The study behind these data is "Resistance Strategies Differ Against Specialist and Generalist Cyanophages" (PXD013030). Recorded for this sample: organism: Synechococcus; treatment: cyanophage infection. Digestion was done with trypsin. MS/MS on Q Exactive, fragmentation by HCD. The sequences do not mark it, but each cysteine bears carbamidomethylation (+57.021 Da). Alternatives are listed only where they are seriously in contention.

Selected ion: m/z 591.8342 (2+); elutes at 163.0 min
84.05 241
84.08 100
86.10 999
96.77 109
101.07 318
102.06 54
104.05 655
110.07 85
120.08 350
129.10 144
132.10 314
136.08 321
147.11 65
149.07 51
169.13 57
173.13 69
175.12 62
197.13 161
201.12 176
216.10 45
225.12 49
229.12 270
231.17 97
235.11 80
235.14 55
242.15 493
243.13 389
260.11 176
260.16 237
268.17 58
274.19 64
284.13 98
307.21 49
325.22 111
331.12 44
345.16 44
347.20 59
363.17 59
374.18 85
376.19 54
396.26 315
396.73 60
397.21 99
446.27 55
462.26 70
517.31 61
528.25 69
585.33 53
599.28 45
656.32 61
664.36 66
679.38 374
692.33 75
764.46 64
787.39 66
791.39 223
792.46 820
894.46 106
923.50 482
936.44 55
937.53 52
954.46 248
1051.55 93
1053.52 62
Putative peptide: KPVAPGELMQL
Confidence: 99%
Molecular formula: C53H91N13O15S | Precursor error: +5.1 ppm | Cleavages seen: 6 of 10 | Observed mass: 1181.654 Da | Order taken from the database: K1-V3, P5-E7
Peak annotations: 86.10 = imm(L/I), 792.46 = b8, 104.05 = imm(M), 242.15 = y2-H2O, 923.50 = b9, 243.13 = y2-NH3, 679.38 = b7, 101.07 = imm(Q), 396.26 = b4, 132.10 = y1, 84.05 = imm(E-H2O), 260.16 = y2, 260.11 = int MQ, 197.13 = int PV, 325.22 = b3, 84.08 = imm(K-NH3), 397.21 = int PGEL, 284.13 = int PGE, 1051.55 = b10, 374.18 = y3-NH3, 462.26 = b9++, 528.25 = int PGELM, 787.39 = y7, 764.46 = a8, 396.73 = b8++, 268.17 = int PVA, 169.13 = int PV-CO, 102.06 = imm(E), 307.21 = b3-H2O